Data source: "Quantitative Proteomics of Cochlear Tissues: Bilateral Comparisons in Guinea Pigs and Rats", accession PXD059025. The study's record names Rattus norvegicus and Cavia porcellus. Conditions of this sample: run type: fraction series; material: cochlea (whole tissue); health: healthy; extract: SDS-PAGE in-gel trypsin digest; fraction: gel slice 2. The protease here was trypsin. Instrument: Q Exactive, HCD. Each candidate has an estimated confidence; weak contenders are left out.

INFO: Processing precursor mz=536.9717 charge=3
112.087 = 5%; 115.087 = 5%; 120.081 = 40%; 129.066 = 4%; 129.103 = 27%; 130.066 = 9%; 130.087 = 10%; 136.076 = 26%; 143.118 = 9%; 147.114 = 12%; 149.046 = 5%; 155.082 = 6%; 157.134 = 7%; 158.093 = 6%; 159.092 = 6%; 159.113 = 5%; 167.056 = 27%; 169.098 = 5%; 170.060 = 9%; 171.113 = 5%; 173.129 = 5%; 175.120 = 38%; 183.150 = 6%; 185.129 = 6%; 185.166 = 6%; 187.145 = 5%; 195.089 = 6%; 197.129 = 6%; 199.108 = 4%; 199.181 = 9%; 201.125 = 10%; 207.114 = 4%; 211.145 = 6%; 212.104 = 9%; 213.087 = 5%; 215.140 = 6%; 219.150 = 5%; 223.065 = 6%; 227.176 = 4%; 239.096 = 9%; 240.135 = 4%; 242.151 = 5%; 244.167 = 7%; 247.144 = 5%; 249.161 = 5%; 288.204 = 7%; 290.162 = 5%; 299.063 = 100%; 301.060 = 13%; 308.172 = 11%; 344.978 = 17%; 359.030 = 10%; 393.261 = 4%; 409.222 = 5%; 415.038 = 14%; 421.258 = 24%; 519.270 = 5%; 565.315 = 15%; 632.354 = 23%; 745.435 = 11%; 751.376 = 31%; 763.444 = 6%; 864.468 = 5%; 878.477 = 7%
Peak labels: {"112.087": "imm. R-NH3", "136.076": "imm. Y", "158.093": "y1-NH3", "175.120": "y1", "195.089": "b2", "290.162": "b3-H2O", "308.172": "b3", "393.261": "a4", "409.222": "y3", "421.258": "b4", "565.315": "y5", "632.354": "b6", "745.435": "b7", "751.376": "y7", "864.468": "y8"}
Possible sequences:
#1 HGLIPNLLGEGVYAR - 99%
Mods: none; Calculated mass: 1607.8784 Da; Mass error: +9.2 ppm; Backbone bonds with an ion: 9 of 14; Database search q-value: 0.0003; Protein: Glycogen debranching enzyme (AGL, A0A286X9E0); Organism: Cavia porcellus; Measured neutral mass: 1607.893 Da; Residues the ladder does not order: H1-G2, P5-N6, G9-E10, G11-V12, Y13-A14